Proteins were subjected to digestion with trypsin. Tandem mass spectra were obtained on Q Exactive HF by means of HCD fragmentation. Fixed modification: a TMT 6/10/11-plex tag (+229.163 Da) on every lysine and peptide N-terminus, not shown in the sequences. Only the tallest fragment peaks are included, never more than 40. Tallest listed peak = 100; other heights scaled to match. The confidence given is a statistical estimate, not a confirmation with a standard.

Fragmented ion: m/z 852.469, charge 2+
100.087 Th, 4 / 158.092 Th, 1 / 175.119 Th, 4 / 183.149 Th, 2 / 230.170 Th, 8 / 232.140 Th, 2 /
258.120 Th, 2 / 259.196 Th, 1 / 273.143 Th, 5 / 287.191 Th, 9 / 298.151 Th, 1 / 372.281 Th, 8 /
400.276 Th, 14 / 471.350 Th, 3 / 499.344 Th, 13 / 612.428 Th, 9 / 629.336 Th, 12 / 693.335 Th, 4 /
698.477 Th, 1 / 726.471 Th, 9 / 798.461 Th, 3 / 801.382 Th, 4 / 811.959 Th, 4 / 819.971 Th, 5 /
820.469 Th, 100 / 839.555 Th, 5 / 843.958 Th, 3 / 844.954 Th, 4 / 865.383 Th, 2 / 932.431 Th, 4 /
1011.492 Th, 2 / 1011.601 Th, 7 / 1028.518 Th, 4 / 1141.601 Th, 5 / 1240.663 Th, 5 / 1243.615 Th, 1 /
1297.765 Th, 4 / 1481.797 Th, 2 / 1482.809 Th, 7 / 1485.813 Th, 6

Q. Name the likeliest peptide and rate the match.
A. GIVINIGDNTVM[+15.9949]GR [confident]

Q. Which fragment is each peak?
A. 158.092 = y1-NH3 | 175.119 = y1 | 230.170 = whole tag | 232.140 = y2 | 259.196 = a1 | 287.191 = b1 | 372.281 = a2 | 400.276 = b2 | 471.350 = a3 | 499.344 = b3 | 612.428 = b4 | 629.336 = y6-CH4SO | 693.335 = y6 | 698.477 = a5 | 726.471 = b5 | 801.382 = y8-CH4SO | 820.469 = prec-CH4SO++ | 839.555 = b6 | 843.958 = prec-NH3++ | 865.383 = y8 | 1011.601 = b8 | 1028.518 = y10-CH4SO | 1141.601 = y11-CH4SO | 1240.663 = y12-CH4SO

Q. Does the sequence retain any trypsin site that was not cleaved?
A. None present.

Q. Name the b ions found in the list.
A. b1, b2, b3, b4, b5, b6 and b8.

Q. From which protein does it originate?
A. Sodium/potassium-transporting ATPase subunit alpha (R4VGQ9), residues 270 to 283.